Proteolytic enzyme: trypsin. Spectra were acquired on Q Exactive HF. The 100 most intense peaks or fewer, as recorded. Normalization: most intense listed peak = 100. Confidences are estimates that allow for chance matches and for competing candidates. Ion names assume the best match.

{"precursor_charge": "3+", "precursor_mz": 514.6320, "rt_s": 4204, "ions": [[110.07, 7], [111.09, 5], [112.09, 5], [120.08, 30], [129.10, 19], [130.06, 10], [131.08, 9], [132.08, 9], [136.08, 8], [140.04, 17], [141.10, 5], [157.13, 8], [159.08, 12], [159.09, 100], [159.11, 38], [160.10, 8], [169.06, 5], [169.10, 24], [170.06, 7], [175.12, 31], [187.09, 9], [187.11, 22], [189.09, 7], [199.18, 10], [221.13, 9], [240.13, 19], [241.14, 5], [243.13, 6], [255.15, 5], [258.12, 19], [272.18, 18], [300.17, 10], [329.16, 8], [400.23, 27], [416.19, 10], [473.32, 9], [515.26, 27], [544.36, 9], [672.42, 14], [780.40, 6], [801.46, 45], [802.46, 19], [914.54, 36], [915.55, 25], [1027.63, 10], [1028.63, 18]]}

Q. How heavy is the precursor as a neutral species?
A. Subtract 1.00728 from the m/z and multiply the result by 3: 1540.874 Da.

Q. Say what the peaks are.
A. 473.32 is y4, 544.36 is y5, 801.46 is y7, 914.54 is y8, 1027.63 is y9, 187.11 is b2, 129.10 is y1-18, 169.10 is b2-18, 240.13 is b3-18, 159.11 is a2, 131.08 is int. SA-28, 159.08 is int. SA, 258.12 is int. AW, 272.18 is int. WL-28, 300.17 is int. WL, 329.16 is int. AAW, 416.19 is int. SAAW, 112.09 is R-17 immonium, 159.09 is W immonium, 160.10 is W immonium isotope, 241.14 is b3-18 isotope, 802.46 is y7 isotope, 915.55 is y8 isotope

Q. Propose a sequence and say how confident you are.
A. VSAAWLIEQAGIRK
Reliability: 99%
Competing matches: none found

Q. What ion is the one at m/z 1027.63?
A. m/z 1027.63 is labelled y9, which refers to the last 9 residues (LIEQAGIRK), charge 1+.

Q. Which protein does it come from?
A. UDP-N-acetylmuramate dehydrogenase (NMQ05_14410, A0ACD4B494, Microbacterium maritypicum), residues 304 to 317; it is shared, with other genes numbering 1.

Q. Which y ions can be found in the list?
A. y4, y5, y7, y8 and y9.